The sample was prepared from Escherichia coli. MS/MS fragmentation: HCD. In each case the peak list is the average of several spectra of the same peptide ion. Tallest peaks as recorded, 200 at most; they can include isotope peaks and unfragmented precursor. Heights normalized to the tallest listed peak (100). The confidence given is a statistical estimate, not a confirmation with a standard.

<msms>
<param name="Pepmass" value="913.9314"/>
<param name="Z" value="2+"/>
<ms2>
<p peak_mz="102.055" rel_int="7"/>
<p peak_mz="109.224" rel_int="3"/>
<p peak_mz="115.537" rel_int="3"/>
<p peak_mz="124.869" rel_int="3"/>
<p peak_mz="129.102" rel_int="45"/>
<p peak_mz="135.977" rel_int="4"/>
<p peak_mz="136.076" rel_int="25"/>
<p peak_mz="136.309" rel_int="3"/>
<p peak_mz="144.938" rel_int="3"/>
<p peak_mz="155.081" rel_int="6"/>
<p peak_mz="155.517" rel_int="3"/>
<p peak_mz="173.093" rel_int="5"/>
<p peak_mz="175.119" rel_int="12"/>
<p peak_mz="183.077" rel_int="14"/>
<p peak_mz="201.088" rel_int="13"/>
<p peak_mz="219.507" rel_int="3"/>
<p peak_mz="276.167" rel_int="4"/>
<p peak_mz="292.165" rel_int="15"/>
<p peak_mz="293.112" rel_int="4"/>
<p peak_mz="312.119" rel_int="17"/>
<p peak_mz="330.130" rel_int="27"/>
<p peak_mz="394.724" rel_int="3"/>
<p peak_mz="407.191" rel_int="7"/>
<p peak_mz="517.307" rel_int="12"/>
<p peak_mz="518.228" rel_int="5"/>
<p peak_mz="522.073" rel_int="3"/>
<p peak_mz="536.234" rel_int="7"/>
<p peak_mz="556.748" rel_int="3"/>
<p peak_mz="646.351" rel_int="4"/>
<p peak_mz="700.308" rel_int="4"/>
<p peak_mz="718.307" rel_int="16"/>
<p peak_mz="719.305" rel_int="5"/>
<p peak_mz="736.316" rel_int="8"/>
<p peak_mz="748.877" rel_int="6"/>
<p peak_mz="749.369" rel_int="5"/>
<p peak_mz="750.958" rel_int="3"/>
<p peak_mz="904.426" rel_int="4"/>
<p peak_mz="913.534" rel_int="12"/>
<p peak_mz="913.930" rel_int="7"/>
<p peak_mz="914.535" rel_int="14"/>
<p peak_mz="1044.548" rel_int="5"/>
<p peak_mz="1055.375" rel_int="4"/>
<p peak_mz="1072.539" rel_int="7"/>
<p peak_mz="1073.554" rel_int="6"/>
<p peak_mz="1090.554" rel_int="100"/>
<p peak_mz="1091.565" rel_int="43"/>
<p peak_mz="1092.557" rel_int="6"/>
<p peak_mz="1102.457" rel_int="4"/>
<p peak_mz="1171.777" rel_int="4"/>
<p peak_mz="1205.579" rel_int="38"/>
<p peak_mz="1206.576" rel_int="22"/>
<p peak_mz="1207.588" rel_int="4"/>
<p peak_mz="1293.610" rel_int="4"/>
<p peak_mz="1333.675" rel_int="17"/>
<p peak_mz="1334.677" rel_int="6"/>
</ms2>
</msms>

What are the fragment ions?
102.055 a1, 136.076 imm Y, 173.093 a2, 175.119 y1, 183.077 b2-H2O, 201.088 b2, 276.167 y2, 312.119 b3-H2O, 330.130 b3, 407.191 YKD internal, 517.307 y4, 536.234 EYKD internal, 646.351 y5, 718.307 b6-H2O, 719.305 b6-H2O M+1, 736.316 b6, 913.930 parent 2+

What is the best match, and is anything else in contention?
EAEYKDW[+44.9851]TIEQITR (confidence 99%)

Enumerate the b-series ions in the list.
b2, b3 and b6.